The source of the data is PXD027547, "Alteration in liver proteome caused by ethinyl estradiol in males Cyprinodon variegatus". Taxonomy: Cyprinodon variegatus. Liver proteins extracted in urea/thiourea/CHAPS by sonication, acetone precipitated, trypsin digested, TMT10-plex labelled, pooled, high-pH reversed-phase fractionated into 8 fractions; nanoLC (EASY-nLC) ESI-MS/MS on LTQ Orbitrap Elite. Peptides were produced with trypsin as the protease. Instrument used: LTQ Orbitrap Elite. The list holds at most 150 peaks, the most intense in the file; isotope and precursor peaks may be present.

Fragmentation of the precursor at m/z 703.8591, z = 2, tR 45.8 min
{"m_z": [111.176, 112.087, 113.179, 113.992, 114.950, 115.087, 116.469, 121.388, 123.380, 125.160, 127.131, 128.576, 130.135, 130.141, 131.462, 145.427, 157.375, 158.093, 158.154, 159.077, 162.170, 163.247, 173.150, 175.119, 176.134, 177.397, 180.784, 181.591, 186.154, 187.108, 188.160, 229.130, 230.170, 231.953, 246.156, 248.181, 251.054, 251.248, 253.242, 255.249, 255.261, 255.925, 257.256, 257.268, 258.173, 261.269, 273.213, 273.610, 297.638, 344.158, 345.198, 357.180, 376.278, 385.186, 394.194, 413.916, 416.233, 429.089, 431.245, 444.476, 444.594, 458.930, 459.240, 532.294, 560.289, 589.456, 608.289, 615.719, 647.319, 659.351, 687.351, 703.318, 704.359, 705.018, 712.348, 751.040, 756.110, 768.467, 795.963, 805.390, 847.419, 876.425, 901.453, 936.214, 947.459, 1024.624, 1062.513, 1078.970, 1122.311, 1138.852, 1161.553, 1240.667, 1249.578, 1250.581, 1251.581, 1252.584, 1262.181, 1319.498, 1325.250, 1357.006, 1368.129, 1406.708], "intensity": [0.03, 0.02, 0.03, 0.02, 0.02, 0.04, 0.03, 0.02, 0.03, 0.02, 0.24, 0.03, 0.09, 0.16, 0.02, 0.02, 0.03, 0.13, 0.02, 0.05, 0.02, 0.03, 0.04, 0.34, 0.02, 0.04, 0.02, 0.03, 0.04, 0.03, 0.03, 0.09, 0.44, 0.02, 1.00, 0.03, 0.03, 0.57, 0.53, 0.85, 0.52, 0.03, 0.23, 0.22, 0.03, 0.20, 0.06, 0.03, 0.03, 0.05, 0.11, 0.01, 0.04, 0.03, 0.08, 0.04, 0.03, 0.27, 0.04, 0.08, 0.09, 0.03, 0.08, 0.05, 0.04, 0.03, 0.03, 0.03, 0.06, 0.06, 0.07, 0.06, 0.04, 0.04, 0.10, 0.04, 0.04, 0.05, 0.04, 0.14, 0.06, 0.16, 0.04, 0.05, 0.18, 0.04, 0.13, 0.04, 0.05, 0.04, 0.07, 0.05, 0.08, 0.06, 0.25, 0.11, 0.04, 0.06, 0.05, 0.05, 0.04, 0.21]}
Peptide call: [TMT6plex]-N[Deamidated]NTSTGAAVDAR, near certain
Modified residues: a TMT 6/10/11-plex tag on the N-terminus and deamidation on N1
Formula: C53[13C]4H96N17[15N]O23
Matched intensity: 38%
Bonds covered: 10 of 11
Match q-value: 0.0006
Annotation: 112.09 imm(R-NH3); 127.13 tag reporter; 130.14 tag reporter; 130.14 tag reporter; 158.09 y1-NH3; 175.12 y1; 229.13 y2-NH3; 230.17 whole tag; 246.16 y2; 344.16 y3-NH3; 345.20 b1; 357.18 internal AAVD; 431.25 a2; 459.24 b2; 532.29 a3; 560.29 b3; 647.32 b4; 659.35 y7; 805.39 b6; 847.42 y9; 876.43 b7; 947.46 b8; 1062.51 y11; 1161.55 b10; 1406.71 p